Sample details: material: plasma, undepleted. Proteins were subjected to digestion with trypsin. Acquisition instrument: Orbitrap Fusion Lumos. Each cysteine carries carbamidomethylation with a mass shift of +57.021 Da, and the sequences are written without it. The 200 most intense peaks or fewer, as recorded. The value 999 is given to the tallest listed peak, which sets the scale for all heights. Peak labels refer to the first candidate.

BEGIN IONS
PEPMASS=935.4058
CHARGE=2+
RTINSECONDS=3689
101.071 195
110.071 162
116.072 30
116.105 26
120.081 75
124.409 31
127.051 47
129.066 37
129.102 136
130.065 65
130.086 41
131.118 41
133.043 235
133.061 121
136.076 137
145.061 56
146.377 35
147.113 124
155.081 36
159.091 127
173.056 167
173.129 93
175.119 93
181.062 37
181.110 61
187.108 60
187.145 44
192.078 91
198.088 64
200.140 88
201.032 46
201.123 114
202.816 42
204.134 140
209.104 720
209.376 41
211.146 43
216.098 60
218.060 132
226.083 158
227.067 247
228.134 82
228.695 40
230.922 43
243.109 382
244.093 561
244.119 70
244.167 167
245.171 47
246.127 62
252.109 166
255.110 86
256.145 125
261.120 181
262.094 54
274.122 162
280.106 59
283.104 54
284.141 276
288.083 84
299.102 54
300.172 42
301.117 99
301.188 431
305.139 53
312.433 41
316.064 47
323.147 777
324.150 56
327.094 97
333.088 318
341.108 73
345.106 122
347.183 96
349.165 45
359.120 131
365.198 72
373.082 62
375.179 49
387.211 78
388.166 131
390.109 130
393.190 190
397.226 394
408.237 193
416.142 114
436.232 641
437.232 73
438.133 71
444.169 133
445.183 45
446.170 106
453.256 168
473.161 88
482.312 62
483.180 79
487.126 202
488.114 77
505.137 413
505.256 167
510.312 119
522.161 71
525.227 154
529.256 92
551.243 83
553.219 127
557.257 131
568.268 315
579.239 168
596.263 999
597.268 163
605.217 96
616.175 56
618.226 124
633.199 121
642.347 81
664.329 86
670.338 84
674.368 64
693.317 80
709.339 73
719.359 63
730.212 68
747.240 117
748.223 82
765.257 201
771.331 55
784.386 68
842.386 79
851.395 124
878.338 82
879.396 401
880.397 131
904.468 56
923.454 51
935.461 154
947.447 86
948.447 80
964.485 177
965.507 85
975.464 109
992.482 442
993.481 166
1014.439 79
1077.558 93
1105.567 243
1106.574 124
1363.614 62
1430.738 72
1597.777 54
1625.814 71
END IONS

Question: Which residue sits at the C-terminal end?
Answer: Asparagine (N)

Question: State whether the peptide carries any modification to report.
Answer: None to report.

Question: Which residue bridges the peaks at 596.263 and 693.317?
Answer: Delta = 97.054; match: proline (P) (residue mass 97.053).

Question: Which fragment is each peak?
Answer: 101.071 -> imm. Q | 110.071 -> imm. H | 133.043 -> imm. C(cam) | 133.061 -> y1 | 159.091 -> imm. W | 181.110 -> a2 | 209.104 -> b2 | 243.109 -> y2-H2O | 244.093 -> y2-NH3 | 261.120 -> y2 | 288.083 -> DGD internal | 301.117 -> GDQ internal | 305.139 -> b3-H2O | 323.147 -> b3 | 324.150 -> b3 13C | 333.088 -> CGD internal | 345.106 -> GDGD internal | 359.120 -> y3-NH3 | 388.166 -> NLC internal | 390.109 -> CGDG internal | 397.226 -> PWL internal | 408.237 -> a4 | 416.142 -> y4-NH3 | 436.232 -> b4 | 437.232 -> b4 13C | 444.169 -> CPW internal | 446.170 -> LCGD internal | 510.312 -> PWLL internal | 525.227 -> HNLC internal | 557.257 -> LCPW internal | 568.268 -> a5 | 579.239 -> b5-NH3 | 596.263 -> b5 | 597.268 -> b5 13C | 605.217 -> y6 | 670.338 -> PWLLC internal | 693.317 -> b6 | 747.240 -> y7-H2O | 748.223 -> y7-NH3 | 765.257 -> y7 | 878.338 -> y8 | 879.396 -> b7 | 880.397 -> b7 13C | 964.485 -> a8 | 992.482 -> b8 | 993.481 -> b8 13C | 1105.567 -> b9 | 1106.574 -> b9 13C

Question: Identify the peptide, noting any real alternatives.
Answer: AHNLCPWLLCGDGDQN, probability 99%

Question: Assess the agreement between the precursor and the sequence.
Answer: Calculated m/z 935.4040 implies an error of +1.9 ppm.

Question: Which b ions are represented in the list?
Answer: b2, b3, b4, b5, b6, b7, b8 and b9.

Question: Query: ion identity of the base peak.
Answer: You are looking at b5 at m/z 596.263, which corresponds to the first 5 residues (AHNLC), charge 1+.